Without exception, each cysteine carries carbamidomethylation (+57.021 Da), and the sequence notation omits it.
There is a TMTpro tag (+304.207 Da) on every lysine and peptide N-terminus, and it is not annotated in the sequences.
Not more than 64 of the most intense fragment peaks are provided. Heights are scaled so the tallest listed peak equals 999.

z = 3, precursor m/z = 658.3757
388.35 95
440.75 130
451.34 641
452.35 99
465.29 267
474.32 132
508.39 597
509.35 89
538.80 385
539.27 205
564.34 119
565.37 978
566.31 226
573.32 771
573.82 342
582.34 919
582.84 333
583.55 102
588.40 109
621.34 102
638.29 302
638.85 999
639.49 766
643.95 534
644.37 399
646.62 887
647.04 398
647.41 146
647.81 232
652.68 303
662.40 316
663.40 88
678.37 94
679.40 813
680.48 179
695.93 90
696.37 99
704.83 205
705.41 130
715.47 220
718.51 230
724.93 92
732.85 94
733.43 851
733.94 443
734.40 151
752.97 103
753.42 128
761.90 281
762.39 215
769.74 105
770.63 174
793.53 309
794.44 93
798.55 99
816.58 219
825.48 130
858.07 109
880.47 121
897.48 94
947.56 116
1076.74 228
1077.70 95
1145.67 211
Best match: LLLATMESMNGGK (secure)
Modifications: only the fixed ones | Monoisotopic mass: 1972.0983 Da | Precursor error: +3.6 ppm | Bonds covered: 10 of 12 | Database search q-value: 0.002 | Neutral mass: 1972.105 Da
Fragment assignments: 451.34 (y1 +K); 508.39 (y2 +G); 565.37 (y3 +G); 679.40 (y4 +N); 897.48 (y6 +SM); 644.37 (b3 +LLL); 715.47 (b4 +A); 816.58 (b5 +T); 947.56 (b6 +M); 474.32 (b6^2); 1076.74 (b7 +E); 538.80 (b7^2); 582.34 (b8^2 +S); 704.83 (b10^2 +MN); 733.43 (b11^2 +G); 761.90 (b12^2 +G); 880.47 (y6-NH3); 798.55 (b5-H2O); 465.29 (b6-H2O^2); 1145.67 (b8-H2O); 573.32 (b8-H2O^2); 638.85 (b9-H2O^2); 695.93 (b10-H2O^2); 752.97 (b12-H2O^2); 652.68 (p-H2O^3); 452.35 (y1 13C); 509.35 (y2 13C); 566.31 (y3 13C); 680.48 (y4 13C); 1077.70 (b7 13C)

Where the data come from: The analysed material came from Macaca mulatta. Recorded for this sample: run type: fraction series; material: seminal fluid; mixed conditions: pre-THC, moderate THC, heavy THC and post-discontinuation samples plus pooled reference. The protease here was trypsin. The mass spectrometer used for acquisition was Orbitrap Fusion. Low-resolution MS/MS; allow 0.5 m/z on fragment masses.